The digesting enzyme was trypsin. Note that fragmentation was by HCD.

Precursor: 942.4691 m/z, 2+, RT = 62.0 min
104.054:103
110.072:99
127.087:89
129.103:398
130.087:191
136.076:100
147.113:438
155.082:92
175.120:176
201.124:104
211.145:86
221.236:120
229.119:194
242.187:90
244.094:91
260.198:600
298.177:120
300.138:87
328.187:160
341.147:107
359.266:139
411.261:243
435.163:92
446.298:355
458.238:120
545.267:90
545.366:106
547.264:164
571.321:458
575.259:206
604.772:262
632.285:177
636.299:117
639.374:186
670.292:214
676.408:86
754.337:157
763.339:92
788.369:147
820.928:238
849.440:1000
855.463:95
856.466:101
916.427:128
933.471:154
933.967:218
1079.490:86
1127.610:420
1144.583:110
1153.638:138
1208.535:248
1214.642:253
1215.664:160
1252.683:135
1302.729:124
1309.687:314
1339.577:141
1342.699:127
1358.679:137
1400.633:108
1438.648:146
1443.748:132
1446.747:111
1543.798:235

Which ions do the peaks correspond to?
104.054 (M immonium) | 110.072 (H immonium) | 127.087 (internal-GP-CO) | 129.103 (y1-H2O) | 130.087 (y1-NH3) | 136.076 (Y immonium) | 147.113 (y1) | 155.082 (internal-GP) | 242.187 (y2-H2O) | 244.094 (b3) | 260.198 (y2) | 341.147 (b4) | 359.266 (y3) | 446.298 (y4) | 545.366 (y5) | 547.264 (a6) | 575.259 (b6) | 604.772 (b12++) | 632.285 (b7) | 670.292 (b13++) | 676.408 (y6) | 754.337 (b15-H2O++) | 763.339 (b15++) | 788.369 (b9) | 820.928 (y15++) | 849.440 (y16++) | 916.427 (b10) | 933.471 (p-H2O++) | 933.967 (p-NH3++) | 1079.490 (b11) | 1208.535 (b12) | 1309.687 (y12) | 1339.577 (b13) | 1438.648 (b14) | 1446.747 (y13) | 1543.798 (y14)

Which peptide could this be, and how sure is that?
1. ADGPPHGGVQYEMVSVLK [confident]

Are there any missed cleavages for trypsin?
No.

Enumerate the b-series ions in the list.
b3, b4, b6, b7, b9, b10, b11, b12, b13, b14 and b15.

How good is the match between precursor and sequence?
From the calculated m/z, 942.4696, an error of -0.6 ppm follows.

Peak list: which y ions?
y1, y2, y3, y4, y5, y6, y12, y13, y14, y15 and y16.